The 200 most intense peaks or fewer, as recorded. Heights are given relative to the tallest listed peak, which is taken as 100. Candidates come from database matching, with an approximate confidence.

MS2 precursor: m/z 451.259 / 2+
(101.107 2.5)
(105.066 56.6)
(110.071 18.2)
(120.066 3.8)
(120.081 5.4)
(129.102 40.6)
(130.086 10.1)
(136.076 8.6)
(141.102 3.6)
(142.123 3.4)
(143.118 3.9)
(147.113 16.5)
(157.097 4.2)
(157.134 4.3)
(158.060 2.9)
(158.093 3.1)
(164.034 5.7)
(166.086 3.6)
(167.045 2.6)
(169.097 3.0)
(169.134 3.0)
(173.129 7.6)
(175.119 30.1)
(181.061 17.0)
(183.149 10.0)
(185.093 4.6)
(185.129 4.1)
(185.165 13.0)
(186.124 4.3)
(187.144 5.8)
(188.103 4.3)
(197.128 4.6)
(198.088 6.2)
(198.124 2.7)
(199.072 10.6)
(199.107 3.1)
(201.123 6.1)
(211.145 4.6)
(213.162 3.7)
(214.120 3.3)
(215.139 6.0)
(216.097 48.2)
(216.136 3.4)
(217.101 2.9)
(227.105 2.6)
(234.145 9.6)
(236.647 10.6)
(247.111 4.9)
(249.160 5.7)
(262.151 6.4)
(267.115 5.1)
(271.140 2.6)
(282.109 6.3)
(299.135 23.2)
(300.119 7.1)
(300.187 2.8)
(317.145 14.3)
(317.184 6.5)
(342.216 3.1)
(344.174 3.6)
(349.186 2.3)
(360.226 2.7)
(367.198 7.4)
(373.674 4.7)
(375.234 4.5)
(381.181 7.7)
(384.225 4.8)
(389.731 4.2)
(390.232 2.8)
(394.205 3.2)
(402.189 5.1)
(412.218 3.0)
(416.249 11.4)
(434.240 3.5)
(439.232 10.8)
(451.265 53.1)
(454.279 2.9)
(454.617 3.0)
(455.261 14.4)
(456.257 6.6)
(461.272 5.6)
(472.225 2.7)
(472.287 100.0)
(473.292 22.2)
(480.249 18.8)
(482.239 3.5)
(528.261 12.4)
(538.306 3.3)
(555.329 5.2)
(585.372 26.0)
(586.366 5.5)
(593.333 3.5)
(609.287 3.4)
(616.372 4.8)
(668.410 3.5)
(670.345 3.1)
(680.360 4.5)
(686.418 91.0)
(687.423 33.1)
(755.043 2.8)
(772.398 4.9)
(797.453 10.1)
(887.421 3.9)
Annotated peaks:
  175.12 y(1)
  262.15 y(2)
  375.23 y(3)
  472.29 y(4)
  236.65 y(4)^2
  585.37 y(5)
  686.42 y(6)
  216.10 b(2)
  317.15 b(3)
  158.09 y(1)-NH3
  454.28 y(4)-H2O
  455.26 y(4)-NH3
  668.41 y(6)-H2O
  797.45 y(7)-NH3
  198.09 b(2)-H2O
  199.07 b(2)-NH3
  299.14 b(3)-H2O
  300.12 b(3)-NH3
  412.22 b(4)-H2O
  188.10 a(2)
  173.13 LS-CO internal
  183.15 LP-CO internal
  187.14 TL-CO internal
  197.13 TL-H2O internal
  201.12 LS internal
  211.15 LP internal
  215.14 TL internal
  217.10 b(2) iso1
  473.29 y(4) iso1
  687.42 y(6) iso1
Best candidate: SQTLPLSR
How sure: 0.99
Mods: none
Calculated monoisotopic mass: 900.5029 Da
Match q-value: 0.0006
Observed mass: 900.503 Da

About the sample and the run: Recorded for this sample: organism: Plasmodium falciparum. Digested with trypsin. The fragments were produced by HCD.